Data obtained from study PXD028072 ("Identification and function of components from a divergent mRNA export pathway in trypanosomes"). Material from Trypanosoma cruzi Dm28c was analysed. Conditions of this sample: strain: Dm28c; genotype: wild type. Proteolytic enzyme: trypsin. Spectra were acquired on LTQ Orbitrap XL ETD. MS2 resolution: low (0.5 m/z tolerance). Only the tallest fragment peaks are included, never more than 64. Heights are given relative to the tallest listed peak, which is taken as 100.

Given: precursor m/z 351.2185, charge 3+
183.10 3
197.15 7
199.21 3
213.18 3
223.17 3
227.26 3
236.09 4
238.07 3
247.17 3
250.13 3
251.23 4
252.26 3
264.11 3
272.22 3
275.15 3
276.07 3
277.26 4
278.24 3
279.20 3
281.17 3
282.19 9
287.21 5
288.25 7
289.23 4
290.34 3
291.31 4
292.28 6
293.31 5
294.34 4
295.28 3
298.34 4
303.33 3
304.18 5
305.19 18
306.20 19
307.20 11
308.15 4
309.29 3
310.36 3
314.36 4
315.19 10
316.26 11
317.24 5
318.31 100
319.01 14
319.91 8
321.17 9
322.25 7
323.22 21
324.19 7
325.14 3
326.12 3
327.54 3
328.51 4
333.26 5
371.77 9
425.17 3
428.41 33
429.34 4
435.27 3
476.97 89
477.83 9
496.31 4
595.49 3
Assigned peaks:
- y2, 288.25
- y3, 425.17
- y4, 496.31
- y6 2+, 371.77
- y7 2+, 428.41
- y8 2+, 476.97
- y8 3+, 318.31
- b2, 197.15
- b6-H2O 2+, 305.19
- a3, 282.19
Match: VPLFVAHLR, 99%
Modifications: none; Formula: C51H82N14O10; Error: -0.2 ppm; Cleavages seen: 6 of 8; Order not shown by the fragments: F4-V5, L8-R9